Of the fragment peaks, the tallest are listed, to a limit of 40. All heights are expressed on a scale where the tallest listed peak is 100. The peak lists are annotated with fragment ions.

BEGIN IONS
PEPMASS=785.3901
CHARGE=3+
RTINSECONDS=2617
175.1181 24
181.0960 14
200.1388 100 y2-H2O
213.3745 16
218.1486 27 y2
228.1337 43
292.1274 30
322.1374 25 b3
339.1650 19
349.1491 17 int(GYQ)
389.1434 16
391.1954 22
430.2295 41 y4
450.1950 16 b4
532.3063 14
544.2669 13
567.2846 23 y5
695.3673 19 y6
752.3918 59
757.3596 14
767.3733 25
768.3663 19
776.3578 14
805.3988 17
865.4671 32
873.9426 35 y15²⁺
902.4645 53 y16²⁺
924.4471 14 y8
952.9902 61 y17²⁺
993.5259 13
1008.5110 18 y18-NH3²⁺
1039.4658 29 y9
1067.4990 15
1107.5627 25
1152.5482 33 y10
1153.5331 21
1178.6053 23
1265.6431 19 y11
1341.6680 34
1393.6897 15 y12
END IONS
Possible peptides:
1. TGYQTGPE(+14.02)IQILDNDKHPDAK: good
Mods: methylation on E8 | Elemental formula: C102H160N28O36 | Matched intensity: 51% | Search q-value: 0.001 | From protein: 3-keto-alpha-glucoside-1,2-lyase/3-keto-2-hydroxy-glucal hydratase domain-containing protein (SAMN05192540_1351, A0A1H4LLL6) | Stretches of unproven order: T1-Y3, P7-I9, N14-D15, P18-D19, A20-K21

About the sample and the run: Biological source: Maribacter sp. MAR_2009_72. Conditions of this sample: strain: MAR_2009_72 (DSM 29384); material: cells; medium: HaHa_100V with 0.3 g/L casamino acids; treatment: galactose; dose: 2 g/L; time: harvest at OD600 0.25. Proteins were proteolysed with trypsin. Instrument = Q Exactive HF; fragmentation = HCD.